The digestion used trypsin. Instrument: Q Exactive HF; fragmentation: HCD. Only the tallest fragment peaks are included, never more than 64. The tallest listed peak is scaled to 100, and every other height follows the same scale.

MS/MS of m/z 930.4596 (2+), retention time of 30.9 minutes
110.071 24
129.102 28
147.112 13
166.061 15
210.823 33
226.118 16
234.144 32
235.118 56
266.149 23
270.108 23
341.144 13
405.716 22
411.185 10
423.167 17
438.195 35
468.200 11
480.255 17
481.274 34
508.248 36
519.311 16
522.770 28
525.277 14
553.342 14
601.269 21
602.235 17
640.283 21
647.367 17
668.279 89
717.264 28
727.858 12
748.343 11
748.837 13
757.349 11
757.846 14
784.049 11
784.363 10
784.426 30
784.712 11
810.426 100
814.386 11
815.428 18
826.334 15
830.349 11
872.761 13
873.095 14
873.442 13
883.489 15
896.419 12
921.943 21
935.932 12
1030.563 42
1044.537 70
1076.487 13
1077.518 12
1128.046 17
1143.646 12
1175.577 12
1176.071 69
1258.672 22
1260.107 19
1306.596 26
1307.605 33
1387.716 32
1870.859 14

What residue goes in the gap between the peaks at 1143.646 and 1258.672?
Between the peaks lies a gap of 115.026, matching aspartate (D), for which the residue mass is 115.027.

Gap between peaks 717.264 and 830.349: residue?
The residue mass of leucine or isoleucine (L/I) is 113.084, which matches the gap of 113.085.

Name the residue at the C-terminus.
Lysine [K].

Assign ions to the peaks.
110.071 immonium H, 129.102 y(1)-H2O, 147.112 y(1), 234.144 y(2), 519.311 y(5), 602.235 b(5), 647.367 y(6), 717.264 b(6), 748.343 b(13)-H2O^2, 748.837 b(13)-NH3^2, 757.349 b(13)^2, 757.846 b(13)^2 iso1, 784.426 y(7), 815.428 y(14)^2, 830.349 b(7), 883.489 y(8), 921.943 parent-NH3^2, 1030.563 y(9), 1076.487 b(9), 1143.646 y(10), 1258.672 y(11), 1387.716 y(12)

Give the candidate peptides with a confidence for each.
DDNKEDIFVHQTAISK
Posterior probability: 99%

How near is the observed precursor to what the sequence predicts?
The calculated m/z is 930.4603, so the error is -0.8 ppm.

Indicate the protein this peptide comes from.
Y-box-binding protein 1-like (LOC116302651, A0A6P8IMT1, Actinia tenebrosa), residues 42 to 57.

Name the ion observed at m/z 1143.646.
The m/z 1143.646 peak is y(10), meaning the last 10 residues (IFVHQTAISK), charge 1+.